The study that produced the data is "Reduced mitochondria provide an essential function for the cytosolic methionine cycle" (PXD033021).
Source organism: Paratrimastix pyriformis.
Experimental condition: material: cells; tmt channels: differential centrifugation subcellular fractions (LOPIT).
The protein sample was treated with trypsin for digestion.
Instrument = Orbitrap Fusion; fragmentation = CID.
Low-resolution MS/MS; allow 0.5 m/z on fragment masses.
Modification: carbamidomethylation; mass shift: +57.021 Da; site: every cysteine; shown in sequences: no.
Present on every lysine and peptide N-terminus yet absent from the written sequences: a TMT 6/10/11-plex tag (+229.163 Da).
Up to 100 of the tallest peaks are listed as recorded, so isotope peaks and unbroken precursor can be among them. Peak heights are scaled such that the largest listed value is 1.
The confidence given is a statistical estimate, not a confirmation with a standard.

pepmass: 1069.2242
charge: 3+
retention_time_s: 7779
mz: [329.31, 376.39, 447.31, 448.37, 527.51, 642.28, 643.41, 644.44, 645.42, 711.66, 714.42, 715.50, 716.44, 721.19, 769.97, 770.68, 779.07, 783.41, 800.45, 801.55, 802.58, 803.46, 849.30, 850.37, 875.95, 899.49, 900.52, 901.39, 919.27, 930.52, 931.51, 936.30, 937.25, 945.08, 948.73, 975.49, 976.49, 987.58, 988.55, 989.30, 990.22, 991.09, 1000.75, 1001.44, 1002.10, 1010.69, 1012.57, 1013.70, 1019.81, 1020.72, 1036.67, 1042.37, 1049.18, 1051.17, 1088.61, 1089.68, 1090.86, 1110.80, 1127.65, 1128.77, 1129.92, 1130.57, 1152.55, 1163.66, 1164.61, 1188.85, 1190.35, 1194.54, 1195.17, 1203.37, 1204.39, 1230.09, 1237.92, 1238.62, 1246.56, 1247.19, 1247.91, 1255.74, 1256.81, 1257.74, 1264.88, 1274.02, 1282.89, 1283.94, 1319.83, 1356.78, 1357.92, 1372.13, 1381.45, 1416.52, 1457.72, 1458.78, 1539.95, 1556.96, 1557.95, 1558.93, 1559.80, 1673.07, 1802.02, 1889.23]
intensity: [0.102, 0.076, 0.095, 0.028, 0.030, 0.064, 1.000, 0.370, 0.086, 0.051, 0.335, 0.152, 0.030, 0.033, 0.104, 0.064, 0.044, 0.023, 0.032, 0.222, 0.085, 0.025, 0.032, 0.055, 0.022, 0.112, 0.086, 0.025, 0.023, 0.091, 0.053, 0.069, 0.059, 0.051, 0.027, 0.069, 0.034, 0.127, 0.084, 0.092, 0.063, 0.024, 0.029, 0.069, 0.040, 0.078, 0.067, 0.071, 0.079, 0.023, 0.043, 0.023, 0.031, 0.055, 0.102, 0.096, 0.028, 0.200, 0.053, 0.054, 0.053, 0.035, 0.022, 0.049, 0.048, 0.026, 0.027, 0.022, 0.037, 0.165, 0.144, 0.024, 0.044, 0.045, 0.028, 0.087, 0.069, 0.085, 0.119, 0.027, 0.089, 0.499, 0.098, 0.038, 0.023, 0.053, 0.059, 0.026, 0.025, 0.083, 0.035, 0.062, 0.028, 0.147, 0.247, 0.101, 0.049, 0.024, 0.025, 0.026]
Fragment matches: y(1) = 376.39, y(2) = 447.31, y(4) = 643.41, y(5) = 714.42, y(6) = 801.55, y(7) = 930.52, y(8) = 987.58, y(9) = 1088.61, y(24)^2+ = 1282.89, b(1) = 329.31, b(4) = 642.28, b(6) = 800.45, b(7) = 899.49, b(8) = 1012.57, b(9) = 1127.65, b(11) = 1255.74, b(12) = 1356.78, b(13) = 1457.72, b(14) = 1556.96, b(14)^2+ = 779.07, b(23)^2+ = 1246.56, b(14)-H2O^2+ = 769.97, b(22)^2+ or y(22)^2+ = 1203.37, y(2) isotope = 448.37, y(4) isotope = 644.44, y(5) isotope = 715.50, y(6) isotope = 802.58, y(7) isotope = 931.51, y(8) isotope = 988.55
Proposed sequence: VPTDGTVLDGATTVDESMVTGESAPVAK, probability 0.99
Elemental formula: C131[13C]8H231N31[15N]2O50S; Precursor mass error: +0.9 ppm; Intensity explained: 48%; Cleavages seen: 18 of 27; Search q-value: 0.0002; Measured neutral mass: 3204.651 Da